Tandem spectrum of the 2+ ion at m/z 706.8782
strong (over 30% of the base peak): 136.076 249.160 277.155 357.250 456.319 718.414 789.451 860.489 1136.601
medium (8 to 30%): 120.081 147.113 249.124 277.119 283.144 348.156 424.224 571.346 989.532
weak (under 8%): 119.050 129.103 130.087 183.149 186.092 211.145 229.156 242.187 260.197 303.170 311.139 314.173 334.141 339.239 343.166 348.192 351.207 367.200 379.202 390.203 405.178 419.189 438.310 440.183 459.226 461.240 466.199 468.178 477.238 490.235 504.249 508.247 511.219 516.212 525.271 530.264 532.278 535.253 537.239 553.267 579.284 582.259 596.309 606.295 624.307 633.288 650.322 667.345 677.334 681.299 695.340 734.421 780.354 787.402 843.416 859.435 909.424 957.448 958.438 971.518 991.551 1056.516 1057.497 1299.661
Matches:
#1 LYFEAAFDVPLK, very high, 99%
Molecular formula: C70H101N13O18; Error: +2.2 ppm; Matched intensity: 91%; Backbone bonds with an ion: 11 of 11; Order not shown by the fragments: none
Ion assignments: 147.113: y1+, 260.197: y2+, 357.250: y3+, 456.319: y4+, 571.346: y5+, 718.414: y6+, 789.451: y7+, 860.489: y8+, 989.532: y9+, 1136.601: y10+, 1299.661: y11+, 277.155: b2+, 424.224: b3+, 553.267: b4+, 624.307: b5+, 695.340: b6+, 129.103: y1-H2O+, 130.087: y1-NH3+, 242.187: y2-H2O+, 339.239: y3-H2O+, 438.310: y4-H2O+, 971.518: y9-H2O+, 535.253: b4-H2O+, 606.295: b5-H2O+, 677.334: b6-H2O+, 249.160: a2+, 525.271: a4+, 596.309: a5+, 667.345: a6+, 183.149: PL-CO internal, 211.145: PL internal, 249.124: FE-CO internal, 277.119: FE internal, 283.144: YF-CO internal, 311.139: YF internal, 334.141: AFD internal, 348.156: FEA internal, 405.178: AAFD internal, 440.183: YFE internal, 459.226: FDVP internal, 511.219: YFEA internal, 120.081: imm. F, 136.076: imm. Y

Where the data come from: Material from Homo sapiens was analysed. Fragmentation type: HCD.